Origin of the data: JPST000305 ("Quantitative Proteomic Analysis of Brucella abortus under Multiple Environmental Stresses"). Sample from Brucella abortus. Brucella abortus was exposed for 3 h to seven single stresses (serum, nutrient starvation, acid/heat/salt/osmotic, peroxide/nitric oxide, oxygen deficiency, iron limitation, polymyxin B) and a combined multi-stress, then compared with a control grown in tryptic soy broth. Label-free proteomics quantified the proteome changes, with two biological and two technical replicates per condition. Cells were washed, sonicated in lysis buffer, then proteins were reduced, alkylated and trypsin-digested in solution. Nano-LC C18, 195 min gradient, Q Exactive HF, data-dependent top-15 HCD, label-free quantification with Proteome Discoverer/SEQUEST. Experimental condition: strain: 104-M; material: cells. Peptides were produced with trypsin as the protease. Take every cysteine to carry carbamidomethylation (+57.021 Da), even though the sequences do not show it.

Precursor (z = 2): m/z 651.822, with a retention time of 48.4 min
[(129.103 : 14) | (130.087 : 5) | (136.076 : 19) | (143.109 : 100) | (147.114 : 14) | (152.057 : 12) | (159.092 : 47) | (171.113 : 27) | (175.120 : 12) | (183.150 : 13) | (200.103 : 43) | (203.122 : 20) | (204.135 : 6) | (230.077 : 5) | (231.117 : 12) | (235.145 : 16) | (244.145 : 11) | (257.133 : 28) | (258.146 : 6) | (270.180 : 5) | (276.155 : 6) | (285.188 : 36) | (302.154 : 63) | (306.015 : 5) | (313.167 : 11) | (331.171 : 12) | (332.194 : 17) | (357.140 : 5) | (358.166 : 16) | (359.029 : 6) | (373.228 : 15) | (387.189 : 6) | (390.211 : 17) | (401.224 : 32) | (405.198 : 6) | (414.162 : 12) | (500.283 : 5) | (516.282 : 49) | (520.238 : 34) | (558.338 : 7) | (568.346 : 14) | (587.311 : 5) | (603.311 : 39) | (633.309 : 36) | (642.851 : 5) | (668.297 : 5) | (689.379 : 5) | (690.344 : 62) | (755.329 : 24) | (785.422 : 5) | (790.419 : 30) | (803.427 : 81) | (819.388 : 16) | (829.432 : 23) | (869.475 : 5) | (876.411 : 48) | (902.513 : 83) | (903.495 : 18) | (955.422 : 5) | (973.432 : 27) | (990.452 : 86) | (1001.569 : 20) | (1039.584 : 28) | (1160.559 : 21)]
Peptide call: AAGINGWIDEEK
Conf.: 0.99
Elemental formula: C57H87N15O20; Theoretical neutral mass: 1301.6252 Da; Intensity explained: 26%; Bonds covered: 9 of 11; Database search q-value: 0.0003; Protein match: Delta-aminolevulinic acid dehydratase (hemB, Q57DZ2); Measured neutral mass: 1301.629 Da; Stretches of unproven order: I8-D9
What each peak is:
129.103  y1-H2O
130.087  y1-NH3
147.114  y1
159.092  imm W
200.103  b3
258.146  y2-H2O
276.155  y2
387.189  y3-H2O
405.198  y3
633.309  y5
819.388  y6
876.411  y7
973.432  y8-NH3
990.452  y8
1160.559  y10
Probably co-isolated: GLMVVISSPSGAGK, 2+, precursor 651.86. Ions: b2 171.113, y2 204.135, b3 302.154, y4 332.194, b4 401.224, y6 516.282, y7 603.311, y8 690.344, y9 803.427, y11 1001.569